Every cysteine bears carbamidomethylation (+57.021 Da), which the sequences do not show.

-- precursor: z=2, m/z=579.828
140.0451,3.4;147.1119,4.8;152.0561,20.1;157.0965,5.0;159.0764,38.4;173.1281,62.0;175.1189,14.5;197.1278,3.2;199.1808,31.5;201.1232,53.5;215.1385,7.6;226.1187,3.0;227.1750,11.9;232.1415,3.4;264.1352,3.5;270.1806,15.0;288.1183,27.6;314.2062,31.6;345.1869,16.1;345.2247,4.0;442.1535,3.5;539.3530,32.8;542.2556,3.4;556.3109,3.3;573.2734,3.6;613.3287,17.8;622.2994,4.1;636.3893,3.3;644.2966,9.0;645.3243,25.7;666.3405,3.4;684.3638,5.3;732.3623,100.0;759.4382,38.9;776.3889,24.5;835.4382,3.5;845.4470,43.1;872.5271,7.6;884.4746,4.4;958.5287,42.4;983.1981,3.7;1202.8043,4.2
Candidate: SILLSGNEIGR (prob. 0.99)
Modifications: none
Theoretical neutral mass: 1157.6404 Da
Explained intensity: 57%
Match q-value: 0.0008
From protein: F-ATPase gamma subunit (CELE_Y69A2AR.18, Q95XJ0)
Position in protein: 150-160
Taxon: Caenorhabditis elegans
Observed mass: 1157.641 Da
Peptide ends: one end was not made by the enzyme
Fragment assignments: 173.1281: a2, 175.1189: y1, 199.1808: int. IL-CO, 201.1232: b2, 227.1750: int. IL, 232.1415: y2, 314.2062: b3, 345.2247: y3, 645.3243: y6, 732.3623: y7, 845.4470: y8, 958.5287: y9

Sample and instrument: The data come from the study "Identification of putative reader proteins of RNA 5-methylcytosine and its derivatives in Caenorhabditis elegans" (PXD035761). Source species: Caenorhabditis elegans. Conditions of this sample: material: whole worm lysate, RNA bait pulldown; time: gravid adult; medium: NGM plates with E. coli HB101. Enzymatic digestion was performed using trypsin. Instrument of acquisition: Q Exactive. Processing: isotope clusters collapsed and converted to charge 1; other peaks left as measured.